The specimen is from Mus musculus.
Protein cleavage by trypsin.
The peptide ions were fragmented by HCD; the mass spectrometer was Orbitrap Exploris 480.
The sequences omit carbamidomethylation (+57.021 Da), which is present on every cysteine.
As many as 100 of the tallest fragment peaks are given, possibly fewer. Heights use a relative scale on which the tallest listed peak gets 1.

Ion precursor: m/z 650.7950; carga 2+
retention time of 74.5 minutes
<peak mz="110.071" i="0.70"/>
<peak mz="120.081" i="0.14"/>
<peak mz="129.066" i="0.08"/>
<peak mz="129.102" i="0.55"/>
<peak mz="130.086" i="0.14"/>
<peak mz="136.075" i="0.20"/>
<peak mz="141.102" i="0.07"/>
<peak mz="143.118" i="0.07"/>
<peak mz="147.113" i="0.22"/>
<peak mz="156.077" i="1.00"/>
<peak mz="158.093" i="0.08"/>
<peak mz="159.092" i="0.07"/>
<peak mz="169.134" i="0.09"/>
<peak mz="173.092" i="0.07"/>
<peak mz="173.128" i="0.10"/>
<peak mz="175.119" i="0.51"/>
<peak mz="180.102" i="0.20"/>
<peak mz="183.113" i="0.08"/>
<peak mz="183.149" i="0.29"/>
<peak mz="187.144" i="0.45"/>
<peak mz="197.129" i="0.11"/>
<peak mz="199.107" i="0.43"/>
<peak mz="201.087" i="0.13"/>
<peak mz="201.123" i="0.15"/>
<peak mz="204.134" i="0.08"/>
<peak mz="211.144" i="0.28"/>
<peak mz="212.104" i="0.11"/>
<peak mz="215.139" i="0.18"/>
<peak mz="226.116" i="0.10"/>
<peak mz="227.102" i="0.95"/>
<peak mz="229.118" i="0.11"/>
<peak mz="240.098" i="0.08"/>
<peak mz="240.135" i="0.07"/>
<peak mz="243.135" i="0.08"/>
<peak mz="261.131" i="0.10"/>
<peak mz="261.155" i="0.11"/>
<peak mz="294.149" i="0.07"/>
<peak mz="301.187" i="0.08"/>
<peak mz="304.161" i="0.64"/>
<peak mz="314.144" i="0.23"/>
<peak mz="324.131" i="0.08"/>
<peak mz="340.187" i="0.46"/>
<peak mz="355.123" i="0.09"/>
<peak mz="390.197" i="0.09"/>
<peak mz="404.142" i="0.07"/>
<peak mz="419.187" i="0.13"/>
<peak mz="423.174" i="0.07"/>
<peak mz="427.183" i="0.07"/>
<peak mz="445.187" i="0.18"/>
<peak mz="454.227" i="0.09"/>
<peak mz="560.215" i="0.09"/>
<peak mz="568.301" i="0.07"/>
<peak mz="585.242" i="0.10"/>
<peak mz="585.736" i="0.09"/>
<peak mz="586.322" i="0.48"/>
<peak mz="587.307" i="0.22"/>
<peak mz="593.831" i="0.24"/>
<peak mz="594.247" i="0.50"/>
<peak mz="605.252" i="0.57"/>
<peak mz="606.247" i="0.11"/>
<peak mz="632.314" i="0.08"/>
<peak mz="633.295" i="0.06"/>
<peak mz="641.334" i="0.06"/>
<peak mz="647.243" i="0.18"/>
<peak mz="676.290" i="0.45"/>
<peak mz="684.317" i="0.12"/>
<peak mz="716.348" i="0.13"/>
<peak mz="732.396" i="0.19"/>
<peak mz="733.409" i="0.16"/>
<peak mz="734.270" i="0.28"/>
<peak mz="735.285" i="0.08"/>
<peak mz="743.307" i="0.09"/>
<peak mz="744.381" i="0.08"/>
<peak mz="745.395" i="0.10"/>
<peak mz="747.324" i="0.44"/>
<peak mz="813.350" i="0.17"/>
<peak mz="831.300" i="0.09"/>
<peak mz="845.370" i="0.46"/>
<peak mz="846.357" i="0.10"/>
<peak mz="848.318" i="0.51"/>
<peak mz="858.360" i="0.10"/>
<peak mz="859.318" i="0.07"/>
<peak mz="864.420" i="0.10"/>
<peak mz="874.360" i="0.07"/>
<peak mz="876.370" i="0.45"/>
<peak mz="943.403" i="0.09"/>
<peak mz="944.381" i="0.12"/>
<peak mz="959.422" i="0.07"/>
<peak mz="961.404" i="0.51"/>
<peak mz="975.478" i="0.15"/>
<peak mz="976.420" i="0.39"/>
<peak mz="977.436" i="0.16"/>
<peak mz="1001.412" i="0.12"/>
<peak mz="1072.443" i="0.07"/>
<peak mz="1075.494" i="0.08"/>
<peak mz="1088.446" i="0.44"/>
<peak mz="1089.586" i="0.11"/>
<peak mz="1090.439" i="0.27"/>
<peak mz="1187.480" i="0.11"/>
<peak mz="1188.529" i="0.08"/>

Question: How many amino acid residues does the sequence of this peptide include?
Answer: 12 residues in total.

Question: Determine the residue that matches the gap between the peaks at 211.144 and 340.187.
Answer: The spacing of 129.043 matches glutamate (E), whose residue mass is 129.043.

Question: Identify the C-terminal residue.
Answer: Histidine, H.

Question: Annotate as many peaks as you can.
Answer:
156.077 y(1) +H
314.144 y(3) +SA
445.187 y(4) +M
560.215 y(5) +D
647.243 y(6) +S
324.131 y(6) 2+
734.270 y(7) +S
848.318 y(8) +N
961.404 y(9) +I
1090.439 y(10) +E
1187.480 y(11) +P
594.247 y(11) 2+
211.144 b(2) +IP
340.187 b(3) +E
427.183 y(4)-H2O
831.300 y(8)-NH3
943.403 y(9)-H2O
944.381 y(9)-NH3
1072.443 y(10)-H2O
585.242 y(11)-H2O 2+
585.736 y(11)-NH3 2+
183.149 a(2)
404.142 int NSSD
454.227 int PEIN
110.071 imm H

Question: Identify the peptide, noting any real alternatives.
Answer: IPEINSSDMSAH - very strong, 99%

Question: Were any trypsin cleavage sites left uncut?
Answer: None were missed.

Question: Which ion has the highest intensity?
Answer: Ion y(1) is the peak at m/z 156.077: the last residue (H), charge 1+.